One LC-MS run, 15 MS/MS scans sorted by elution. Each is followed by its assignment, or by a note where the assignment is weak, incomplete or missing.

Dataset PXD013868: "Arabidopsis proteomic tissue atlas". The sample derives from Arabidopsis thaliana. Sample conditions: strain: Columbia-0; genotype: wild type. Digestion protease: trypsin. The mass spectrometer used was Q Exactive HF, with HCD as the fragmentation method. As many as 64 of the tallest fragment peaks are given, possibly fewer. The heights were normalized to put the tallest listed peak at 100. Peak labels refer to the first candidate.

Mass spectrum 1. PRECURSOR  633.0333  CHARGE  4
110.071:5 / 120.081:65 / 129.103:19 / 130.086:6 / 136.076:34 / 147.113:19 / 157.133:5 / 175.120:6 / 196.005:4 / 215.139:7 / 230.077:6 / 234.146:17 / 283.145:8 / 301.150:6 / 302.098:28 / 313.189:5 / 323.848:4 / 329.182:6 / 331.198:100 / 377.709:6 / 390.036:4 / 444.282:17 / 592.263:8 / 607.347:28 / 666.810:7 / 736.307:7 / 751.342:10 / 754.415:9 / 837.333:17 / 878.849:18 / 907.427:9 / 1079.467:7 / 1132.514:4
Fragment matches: y1 +K = 147.11; y2 +S = 234.15; y3 +P = 331.20; y4 +I = 444.28; y5 +Y = 607.35; y6 +F = 754.42; y6++ = 377.71; b3 +GGD = 230.08; b15++ = 736.31; b17++ +SD = 837.33; y1-H2O = 129.10; y1-NH3 = 130.09; y3-H2O = 313.19; b18-H2O++ = 878.85; immonium H = 110.07; immonium F = 120.08; immonium Y = 136.08
Likeliest peptide: GGDVESGKSEHADSDSDTFYIPSK as its M+1 isotope
Match confidence: fairly high, 90%

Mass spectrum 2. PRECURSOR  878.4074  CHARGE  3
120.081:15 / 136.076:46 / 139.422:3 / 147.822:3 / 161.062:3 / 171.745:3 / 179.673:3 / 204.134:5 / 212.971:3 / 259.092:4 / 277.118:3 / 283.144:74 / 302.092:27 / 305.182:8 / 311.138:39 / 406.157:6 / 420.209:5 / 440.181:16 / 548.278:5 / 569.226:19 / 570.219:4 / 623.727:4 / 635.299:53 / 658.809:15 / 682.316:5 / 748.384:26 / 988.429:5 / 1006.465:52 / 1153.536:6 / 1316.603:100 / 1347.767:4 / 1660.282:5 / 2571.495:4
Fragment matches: no ion series assigned
Likeliest peptide: no peptide assigned

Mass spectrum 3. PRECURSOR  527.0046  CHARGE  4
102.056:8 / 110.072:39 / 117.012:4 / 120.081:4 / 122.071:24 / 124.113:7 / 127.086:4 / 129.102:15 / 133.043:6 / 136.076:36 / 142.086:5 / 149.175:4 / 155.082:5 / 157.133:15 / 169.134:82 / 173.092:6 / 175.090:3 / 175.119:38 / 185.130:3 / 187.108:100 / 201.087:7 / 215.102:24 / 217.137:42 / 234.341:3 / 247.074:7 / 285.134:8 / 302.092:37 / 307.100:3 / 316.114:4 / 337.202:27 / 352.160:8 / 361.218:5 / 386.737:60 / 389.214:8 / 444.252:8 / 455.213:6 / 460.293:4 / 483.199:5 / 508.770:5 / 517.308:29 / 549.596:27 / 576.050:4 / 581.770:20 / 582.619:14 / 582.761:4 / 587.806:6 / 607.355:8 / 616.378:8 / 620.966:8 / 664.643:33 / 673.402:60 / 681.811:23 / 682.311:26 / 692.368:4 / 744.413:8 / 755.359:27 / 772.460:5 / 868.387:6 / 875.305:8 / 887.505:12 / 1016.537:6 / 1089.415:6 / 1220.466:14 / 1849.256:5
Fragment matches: y1 +R = 175.12; y3 +VD = 389.21; y4 +K = 517.31; y5 +V = 616.38; y6 +G = 673.40; y6++ = 337.20; y7 +V = 772.46; y7++ = 386.74; y8++ +D = 444.25; y9 +E = 1016.54; y9++ = 508.77; y11++ +SA = 587.81; y14++ +GDY = 755.36; y15+++ +H = 549.60; y16+++ +V = 582.62; y17+++ +D = 620.97; y18+++ +M = 664.64; a2 = 217.14; internal AE-CO = 173.09; internal DV-CO = 187.11; internal AE = 201.09; internal DV = 215.10; internal MD = 247.07; internal AED = 316.11; internal DVH = 352.16; internal MDVH = 483.20; immonium E = 102.06; immonium H = 110.07; immonium Y = 136.08
Likeliest peptide: LMDVHGDYSAEDVGVKVDR
Match confidence: high, 99%

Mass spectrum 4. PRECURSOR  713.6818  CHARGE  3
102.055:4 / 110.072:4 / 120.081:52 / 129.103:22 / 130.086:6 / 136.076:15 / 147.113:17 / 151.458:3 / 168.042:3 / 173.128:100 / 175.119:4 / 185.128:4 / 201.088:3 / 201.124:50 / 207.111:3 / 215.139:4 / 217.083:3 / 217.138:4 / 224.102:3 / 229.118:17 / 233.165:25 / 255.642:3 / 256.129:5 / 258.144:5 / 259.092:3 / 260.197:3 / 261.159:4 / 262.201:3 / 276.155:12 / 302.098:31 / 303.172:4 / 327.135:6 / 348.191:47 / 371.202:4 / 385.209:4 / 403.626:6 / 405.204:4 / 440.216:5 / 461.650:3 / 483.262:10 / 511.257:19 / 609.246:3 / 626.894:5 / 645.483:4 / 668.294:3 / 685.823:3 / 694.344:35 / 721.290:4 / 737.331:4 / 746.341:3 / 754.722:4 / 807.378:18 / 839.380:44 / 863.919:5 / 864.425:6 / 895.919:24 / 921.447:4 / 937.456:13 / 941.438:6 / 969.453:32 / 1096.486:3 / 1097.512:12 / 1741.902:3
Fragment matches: y1 +K = 147.11; y2 +E = 276.16; y3 +E = 405.20; y11++ = 668.29; y12++ +R = 746.34; y13++ +W = 839.38; y14++ +I = 895.92; y15++ +F = 969.45; b2 +SL = 201.12; b3 +F = 348.19; y1-H2O = 129.10; y1-NH3 = 130.09; y2-H2O = 258.14; y12-H2O++ = 737.33; y13-CH4SO++ = 807.38; y14-CH4SO++ = 863.92; y15-CH4SO++ = 937.46; a2 = 173.13; internal VE = 229.12; internal LF-CO = 233.17; internal EE = 259.09; internal LF = 261.16; immonium E = 102.06; immonium F = 120.08; y14-CH4SO++ isotope = 864.43
Likeliest peptide: SLFIWRPQDNTEM[Oxidation]VEEK as its M+1 isotope
Match confidence: fairly high, 95%

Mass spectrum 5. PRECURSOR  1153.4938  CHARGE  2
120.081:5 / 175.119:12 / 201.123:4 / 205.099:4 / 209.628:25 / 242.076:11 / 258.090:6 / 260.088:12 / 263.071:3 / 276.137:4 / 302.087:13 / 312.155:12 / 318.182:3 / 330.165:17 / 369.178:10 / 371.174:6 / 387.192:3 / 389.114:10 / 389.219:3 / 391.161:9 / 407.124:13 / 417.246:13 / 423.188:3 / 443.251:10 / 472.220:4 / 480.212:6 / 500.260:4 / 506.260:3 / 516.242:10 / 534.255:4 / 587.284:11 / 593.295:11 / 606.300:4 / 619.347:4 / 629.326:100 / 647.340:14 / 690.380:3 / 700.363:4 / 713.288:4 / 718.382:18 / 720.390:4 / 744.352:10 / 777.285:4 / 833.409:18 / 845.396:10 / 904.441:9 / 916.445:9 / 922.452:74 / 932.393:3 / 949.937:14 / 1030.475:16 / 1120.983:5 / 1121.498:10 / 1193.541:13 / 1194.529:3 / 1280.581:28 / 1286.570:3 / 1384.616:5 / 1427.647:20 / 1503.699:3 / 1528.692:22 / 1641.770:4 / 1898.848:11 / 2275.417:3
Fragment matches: y1 +R = 175.12; y3 +LE = 417.25; y5 +PD = 629.33; y6 +D = 744.35; y7 +T = 845.40; y8 +A = 916.45; y9 +N = 1030.48; y10 +Y = 1193.54; y11 +S = 1280.58; y12 +F = 1427.65; y13 +T = 1528.69; y14 +L = 1641.77; y16 +PC[Carbamidomethyl] = 1898.85; y16++ = 949.94; b3 +GSD = 260.09; b4 +M[Oxidation] = 407.12; b7 +PC[Carbamidomethyl]L = 777.29; b3-H2O = 242.08; b4-H2O = 389.11; b7-CH4SO = 713.29; internal PC[Carbamidomethyl] = 258.09; internal DM[Oxidation] = 263.07; internal PC[Carbamidomethyl]L = 371.17; internal PC[Carbamidomethyl]LT = 472.22; immonium F = 120.08
Likeliest peptide: GSDM[Oxidation]PC[Carbamidomethyl]LTFSYNATDPDLER as its M+1 isotope
Match confidence: high, 99%

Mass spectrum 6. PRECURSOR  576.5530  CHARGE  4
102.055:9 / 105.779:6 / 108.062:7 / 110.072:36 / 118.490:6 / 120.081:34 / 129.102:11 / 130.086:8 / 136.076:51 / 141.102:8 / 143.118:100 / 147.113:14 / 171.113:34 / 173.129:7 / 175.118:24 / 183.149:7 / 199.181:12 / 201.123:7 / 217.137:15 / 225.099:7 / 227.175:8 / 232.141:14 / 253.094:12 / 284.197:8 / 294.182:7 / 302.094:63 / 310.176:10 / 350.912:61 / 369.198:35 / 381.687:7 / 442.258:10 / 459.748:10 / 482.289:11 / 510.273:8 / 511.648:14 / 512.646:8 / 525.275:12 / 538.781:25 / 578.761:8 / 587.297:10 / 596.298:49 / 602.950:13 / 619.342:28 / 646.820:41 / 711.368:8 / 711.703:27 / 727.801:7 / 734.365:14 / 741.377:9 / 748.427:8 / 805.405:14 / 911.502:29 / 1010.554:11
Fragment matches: y1 +R = 175.12; y2 +G = 232.14; y3 +H = 369.20; y4 +L = 482.29; y5 +H = 619.34; y5++ = 310.18; y6 +D = 734.37; y7 +A = 805.41; y8++ +L = 459.75; y9++ +T = 510.27; y10++ +G = 538.78; y11++ +N[Deamidated] = 596.30; y12++ +T = 646.82; y16+++ = 602.95; y19+++ +LLV = 711.37; b2 +GL = 171.11; b3 +L = 284.20; b7 = 748.43; b8 +Y = 911.50; b9 +V = 1010.55; y2-NH3++ = 108.06; y11-H2O++ = 587.30; a2 = 143.12; internal VT-CO = 173.13; internal LL-CO = 199.18; internal VT = 201.12; internal HD-CO = 225.10; internal LL = 227.18; internal HD = 253.09; immonium H = 110.07; immonium Y = 136.08; y19+++ isotope = 711.70
Likeliest peptide: GLLLVHDYVTN[Deamidated]GTLADHLHGR as its M+1 isotope
Match confidence: fairly high, 90%

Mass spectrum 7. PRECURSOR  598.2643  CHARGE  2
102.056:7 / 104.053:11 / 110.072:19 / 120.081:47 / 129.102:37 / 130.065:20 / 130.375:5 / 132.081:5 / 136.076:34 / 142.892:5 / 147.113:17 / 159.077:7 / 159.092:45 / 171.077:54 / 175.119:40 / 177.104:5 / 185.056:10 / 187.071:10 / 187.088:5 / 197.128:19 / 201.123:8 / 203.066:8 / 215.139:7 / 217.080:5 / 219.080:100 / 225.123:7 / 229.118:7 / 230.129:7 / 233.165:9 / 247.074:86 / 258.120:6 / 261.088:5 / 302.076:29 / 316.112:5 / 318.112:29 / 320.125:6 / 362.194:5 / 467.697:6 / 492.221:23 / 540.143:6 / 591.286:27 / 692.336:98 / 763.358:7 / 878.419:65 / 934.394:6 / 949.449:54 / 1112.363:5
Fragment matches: y1 +R = 175.12; y3 +W[Oxidation]D = 492.22; y4 +V = 591.29; y5 +T = 692.34; y6 +W = 878.42; y7 +A = 949.45; b2 +DM = 247.07; b3 +A = 318.11; a2 = 219.08; internal TV = 201.12; immonium M = 104.05; immonium W = 159.09
Likeliest peptide: DMAWTVW[Oxidation]DR
Match confidence: medium, 75%

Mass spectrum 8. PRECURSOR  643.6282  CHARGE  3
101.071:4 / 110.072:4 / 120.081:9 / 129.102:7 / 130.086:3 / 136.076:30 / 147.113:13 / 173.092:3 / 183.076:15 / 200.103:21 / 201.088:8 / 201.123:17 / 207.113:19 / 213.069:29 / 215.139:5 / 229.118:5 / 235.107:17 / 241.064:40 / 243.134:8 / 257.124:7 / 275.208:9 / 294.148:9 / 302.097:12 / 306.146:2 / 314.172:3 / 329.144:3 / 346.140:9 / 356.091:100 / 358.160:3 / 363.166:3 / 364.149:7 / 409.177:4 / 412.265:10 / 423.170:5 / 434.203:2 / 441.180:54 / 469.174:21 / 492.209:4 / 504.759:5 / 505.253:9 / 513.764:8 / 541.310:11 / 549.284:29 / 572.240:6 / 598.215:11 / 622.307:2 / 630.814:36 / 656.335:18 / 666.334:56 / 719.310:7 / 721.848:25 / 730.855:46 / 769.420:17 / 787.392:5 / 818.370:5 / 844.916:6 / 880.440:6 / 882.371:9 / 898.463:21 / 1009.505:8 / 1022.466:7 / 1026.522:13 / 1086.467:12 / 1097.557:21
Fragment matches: y1 +K = 147.11; y2 +K = 275.21; y3 +H = 412.27; y4 +E = 541.31; y5 +D = 656.34; y6 +I = 769.42; y7 +E = 898.46; y8 +Q = 1026.52; y8++ = 513.76; y9 +A = 1097.56; y9++ = 549.28; y10++ +Y = 630.81; y11++ +A = 666.33; y12++ +E = 730.86; y13++ +L = 787.39; y14++ +D = 844.92; b2 +C[Pyro-carbamidomethyl]P = 241.06; b3 +D = 356.09; b4 +L = 469.17; b5 +E = 598.22; y1-H2O = 129.10; y1-NH3 = 130.09; y8-H2O++ = 504.76; y8-NH3++ = 505.25; y10-NH3++ = 622.31; y12-H2O++ = 721.85; a2 = 213.07; a4 = 441.18; internal EA-CO = 173.09; internal EA-H2O = 183.08; internal AQ = 200.10; internal EA = 201.09; internal DL-CO = 201.12; internal AY-CO = 207.11; internal LE-CO = 215.14; internal DL = 229.12; internal AY = 235.11; internal LE = 243.13; internal AYA = 306.15; internal LEA = 314.17; internal AQE = 329.14; internal EAY-H2O = 346.14; internal DLE = 358.16; internal YAQ = 363.17; internal EAY = 364.15; internal AYAQ = 434.20; internal YAQE = 492.21; immonium Q = 101.07; immonium H = 110.07; immonium Y = 136.08
Likeliest peptide: C[Pyro-carbamidomethyl]PDLEAYAQEIDEHKK
Match confidence: medium, 75%

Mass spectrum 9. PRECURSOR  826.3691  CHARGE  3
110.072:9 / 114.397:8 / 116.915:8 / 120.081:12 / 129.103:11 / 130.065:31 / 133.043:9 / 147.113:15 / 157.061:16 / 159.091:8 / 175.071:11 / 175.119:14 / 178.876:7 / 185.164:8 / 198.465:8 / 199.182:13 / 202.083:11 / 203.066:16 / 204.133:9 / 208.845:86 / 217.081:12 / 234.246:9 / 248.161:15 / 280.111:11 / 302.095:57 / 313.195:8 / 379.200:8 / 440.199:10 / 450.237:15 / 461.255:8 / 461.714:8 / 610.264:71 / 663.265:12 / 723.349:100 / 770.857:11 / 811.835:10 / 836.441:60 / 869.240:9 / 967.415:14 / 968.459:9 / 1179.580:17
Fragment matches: y1 +K = 147.11; y2 +T = 248.16; y3 +M = 379.20; y4 +A = 450.24; y5 +C[Carbamidomethyl] = 610.26; y6 +L = 723.35; y7 +L = 836.44; y10 +DDL = 1179.58; b2 +SD = 203.07; b9 = 967.42; y1-H2O = 129.10; b15-H2O++ = 811.84; a2 = 175.07; internal NS = 202.08; internal TD = 217.08; immonium H = 110.07; immonium C(cam) = 133.04
Likeliest peptide: SDPTDHNSINSEDDLLLC[Carbamidomethyl]AMTK as its M+1 isotope
Match confidence: medium, 80%
Competing matches: SDPTDHNSIN[Deamidated]SEDDLLLC[Carbamidomethyl]AMTK (very low, 10%)
Either deamidation, or the instrument picked a heavier isotope.

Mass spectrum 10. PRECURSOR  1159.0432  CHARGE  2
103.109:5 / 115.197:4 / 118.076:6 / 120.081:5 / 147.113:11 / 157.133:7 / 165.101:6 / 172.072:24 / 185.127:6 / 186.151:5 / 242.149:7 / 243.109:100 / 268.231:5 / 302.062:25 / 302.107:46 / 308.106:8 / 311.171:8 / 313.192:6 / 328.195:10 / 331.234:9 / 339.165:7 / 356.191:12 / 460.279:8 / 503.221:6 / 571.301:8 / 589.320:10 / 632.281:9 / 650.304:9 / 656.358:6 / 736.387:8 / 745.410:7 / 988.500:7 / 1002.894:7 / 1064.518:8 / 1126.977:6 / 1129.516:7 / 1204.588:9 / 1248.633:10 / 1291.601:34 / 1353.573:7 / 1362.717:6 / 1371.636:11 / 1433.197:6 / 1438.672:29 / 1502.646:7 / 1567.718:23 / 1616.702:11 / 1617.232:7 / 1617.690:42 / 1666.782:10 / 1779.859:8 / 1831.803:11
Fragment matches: y6 = 745.41; y8 +QD = 988.50; y10 +SE = 1204.59; y11 +S = 1291.60; y12 +F = 1438.67; y13 +E = 1567.72; y14 +V = 1666.78; y15 +L = 1779.86; b2 +FC[Carbamidomethyl] = 308.11; b6 = 650.30; b6-H2O = 632.28; immonium F = 120.08
Likeliest peptide: FC[Carbamidomethyl]GTALVEFSSEQDTQDILR as its M+1 isotope
Match confidence: fairly high, 90%

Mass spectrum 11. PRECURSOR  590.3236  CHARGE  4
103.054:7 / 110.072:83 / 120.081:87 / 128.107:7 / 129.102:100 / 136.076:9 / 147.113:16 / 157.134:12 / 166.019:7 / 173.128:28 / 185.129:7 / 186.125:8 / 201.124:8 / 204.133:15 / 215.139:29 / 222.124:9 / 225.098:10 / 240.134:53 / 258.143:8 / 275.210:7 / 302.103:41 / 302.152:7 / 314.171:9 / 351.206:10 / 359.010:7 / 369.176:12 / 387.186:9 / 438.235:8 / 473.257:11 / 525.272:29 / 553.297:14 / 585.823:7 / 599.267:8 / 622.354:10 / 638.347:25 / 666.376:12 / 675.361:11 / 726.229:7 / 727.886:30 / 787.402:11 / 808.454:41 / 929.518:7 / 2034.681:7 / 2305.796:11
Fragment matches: y1 +K = 147.11; y2 +G = 204.13; y3 +F = 351.21; y4 +S = 438.24; y5 +S = 525.27; y6 +L = 638.35; y8 +GL = 808.45; y9++ +H = 473.26; y13++ = 675.36; y15++ +SH = 787.40; b2 +EK = 258.14; b3 +E = 387.19; y1-H2O = 129.10; y2-H2O = 186.13; b2-H2O = 240.13; b3-H2O = 369.18; b5-H2O = 553.30; b6-H2O = 666.38; internal IA-CO = 157.13; internal LS-CO = 173.13; internal IA = 185.13; internal LS = 201.12; internal SH = 225.10; internal EIA = 314.17; immonium H = 110.07; immonium F = 120.08
Likeliest peptide: EKEIAIVSHSGFLHGLLSSFGK as its M+2 isotope
Match confidence: high, 99%

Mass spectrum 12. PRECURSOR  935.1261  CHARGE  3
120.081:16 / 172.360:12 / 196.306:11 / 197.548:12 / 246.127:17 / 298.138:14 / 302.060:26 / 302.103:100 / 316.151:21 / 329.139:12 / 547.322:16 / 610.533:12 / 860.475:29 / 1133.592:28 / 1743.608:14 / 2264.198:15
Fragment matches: y5 = 547.32; y8 +EAL = 860.48; y10 +C[Carbamidomethyl]I = 1133.59; b3 +ESV = 316.15; b3-H2O = 298.14; immonium F = 120.08
Likeliest peptide: ESVVVFDEAHN[Deamidated]IDNVC[Carbamidomethyl]IEALSVSVR as its M+1 isotope
Match confidence: very low, 30%
Competing matches: ESVVVFDEAHNIDN[Deamidated]VC[Carbamidomethyl]IEALSVSVR as its M+1 isotope (very low, 25%)

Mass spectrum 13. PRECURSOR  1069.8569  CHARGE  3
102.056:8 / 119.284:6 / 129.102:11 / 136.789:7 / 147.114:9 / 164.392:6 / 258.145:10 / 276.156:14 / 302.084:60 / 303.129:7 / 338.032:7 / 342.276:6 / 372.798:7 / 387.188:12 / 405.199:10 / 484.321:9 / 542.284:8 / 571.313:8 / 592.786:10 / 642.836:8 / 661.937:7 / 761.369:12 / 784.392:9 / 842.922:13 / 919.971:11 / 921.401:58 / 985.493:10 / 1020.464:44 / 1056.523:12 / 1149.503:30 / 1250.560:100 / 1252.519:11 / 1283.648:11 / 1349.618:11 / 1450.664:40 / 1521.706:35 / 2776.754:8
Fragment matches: y1 +K = 147.11; y2 +E = 276.16; y3 +E = 405.20; y6 +NEL = 761.37; y7 +C[Carbamidomethyl] = 921.40; y8 +V = 1020.46; y9 +E = 1149.50; y10 +T = 1250.56; y11 +V = 1349.62; y12 +T = 1450.66; y13 +A = 1521.71; b2 +EK = 258.15; b3 +E = 387.19; b5 +AL = 571.31; b11++ = 592.79; b12 +V = 1283.65; b16++ = 842.92; y1-H2O = 129.10; b15-H2O++ = 784.39; b18-H2O++ = 919.97; a1 = 102.06; internal TSN = 303.13
Likeliest peptide: EKEALEANVAEVTSNVATVTEVC[Carbamidomethyl]NELEEK as its M+2 isotope
Match confidence: high, 99%

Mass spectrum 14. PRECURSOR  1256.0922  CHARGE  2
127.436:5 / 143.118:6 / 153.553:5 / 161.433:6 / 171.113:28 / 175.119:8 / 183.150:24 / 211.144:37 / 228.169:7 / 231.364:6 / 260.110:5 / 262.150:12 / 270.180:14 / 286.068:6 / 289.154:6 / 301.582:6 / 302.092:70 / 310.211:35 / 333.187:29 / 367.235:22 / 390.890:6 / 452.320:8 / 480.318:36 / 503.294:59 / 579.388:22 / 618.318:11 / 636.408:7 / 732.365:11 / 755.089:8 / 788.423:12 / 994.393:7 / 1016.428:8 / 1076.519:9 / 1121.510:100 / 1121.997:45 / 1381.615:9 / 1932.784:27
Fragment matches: y1 +R = 175.12; y2 +S = 262.15; y3 +A = 333.19; y5 +GL = 503.29; y6 +D = 618.32; y8 +GL = 788.42; y10 +C[Carbamidomethyl]Q = 1076.52; y12 +SW[Dioxidation] = 1381.62; y17 = 1932.78; y18++ +V = 1016.43; y20++ +PL = 1121.51; b2 +GL = 171.11; b3 +V = 270.18; b4 +P = 367.24; b5 +L = 480.32; b6 +V = 579.39; b7 +G = 636.41; a2 = 143.12; internal PL-CO = 183.15; internal PL = 211.14; internal LVP = 310.21
Likeliest peptide: GLVPLVGSYDESW[Dioxidation]C[Carbamidomethyl]QGLDGLASR
Match confidence: fairly high, 85%

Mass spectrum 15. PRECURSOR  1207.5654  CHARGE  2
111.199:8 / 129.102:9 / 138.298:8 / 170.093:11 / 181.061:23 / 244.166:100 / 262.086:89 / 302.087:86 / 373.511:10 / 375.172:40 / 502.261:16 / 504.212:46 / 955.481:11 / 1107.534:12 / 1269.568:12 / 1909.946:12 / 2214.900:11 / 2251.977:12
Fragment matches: y2 +PK = 244.17; y10 = 1107.53; y17 = 1909.95; b2 +NM[Oxidation] = 262.09; b3 +I = 375.17; b4 +E = 504.21; y1-H2O = 129.10
Likeliest peptide: NM[Oxidation]IEPWLN[Deamidated]GSFGPNGFLYDPK as its M+1 isotope
Match confidence: fairly high, 85%